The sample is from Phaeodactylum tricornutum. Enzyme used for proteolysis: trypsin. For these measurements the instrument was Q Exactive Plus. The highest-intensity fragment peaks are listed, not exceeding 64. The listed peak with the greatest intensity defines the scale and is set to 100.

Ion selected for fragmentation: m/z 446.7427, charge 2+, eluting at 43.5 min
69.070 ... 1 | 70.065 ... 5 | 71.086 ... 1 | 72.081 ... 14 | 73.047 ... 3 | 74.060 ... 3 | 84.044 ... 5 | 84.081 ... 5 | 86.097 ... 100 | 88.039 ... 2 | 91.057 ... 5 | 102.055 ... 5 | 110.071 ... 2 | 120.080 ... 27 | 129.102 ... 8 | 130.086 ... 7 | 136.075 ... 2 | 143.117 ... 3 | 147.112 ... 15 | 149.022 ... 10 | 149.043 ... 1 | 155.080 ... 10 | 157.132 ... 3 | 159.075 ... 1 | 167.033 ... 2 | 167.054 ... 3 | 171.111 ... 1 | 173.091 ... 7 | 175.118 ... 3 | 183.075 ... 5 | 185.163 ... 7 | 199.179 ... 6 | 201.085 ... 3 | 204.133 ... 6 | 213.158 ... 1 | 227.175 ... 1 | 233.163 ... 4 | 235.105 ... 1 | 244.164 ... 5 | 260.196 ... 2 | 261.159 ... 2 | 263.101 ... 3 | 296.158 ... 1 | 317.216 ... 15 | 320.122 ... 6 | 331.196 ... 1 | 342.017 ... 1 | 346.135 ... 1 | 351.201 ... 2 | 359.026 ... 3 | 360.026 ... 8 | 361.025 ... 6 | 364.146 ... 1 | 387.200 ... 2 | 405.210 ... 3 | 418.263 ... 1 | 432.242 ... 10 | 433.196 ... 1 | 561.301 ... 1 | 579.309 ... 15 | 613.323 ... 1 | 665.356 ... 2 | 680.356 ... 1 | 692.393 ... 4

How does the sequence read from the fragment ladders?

Precursor: m/z 446.7427; charge: 2+; neutral mass: 891.471 Da.

The y ladder begins at 19.018 (water plus a proton) and is read from the C-terminus:
y1 147.112: +128.094 = K
y2 260.196: +113.084 = L/I
y3 317.216: +57.020 = G
y4 432.242: +115.026 = D
y5 579.309: +147.067 = F
y6 692.393: +113.084 = L/I
Remaining mass between the last y ion and MH+: 200.09 = a gap that fits A + E (order open)

Together the steps give <200.09>LFDGLK, with each open stretch written as its mass. L = Leu or Ile.

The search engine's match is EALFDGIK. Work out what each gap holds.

- EA: calculated 200.080, observed 200.09
The peptide's calculated mass is 891.470 Da.

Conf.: 0.99
Annotated peaks:
84.044,Imm-E-H2O
84.081,Imm-K-NH3
86.097,Imm-L/I
88.039,Imm-D
102.055,a1
120.080,Imm-F
129.102,y1-H2O
130.086,y1-NH3
143.117,int GI-CO
147.112,y1
171.111,int GI
173.091,a2
183.075,b2-H2O
201.085,b2
233.163,int LF-CO
235.105,int FD-CO
260.196,y2
261.159,int LF
263.101,int FD
296.158,b3-H2O
317.216,y3
320.122,int FDG
432.242,y4
561.301,y5-H2O
579.309,y5
692.393,y6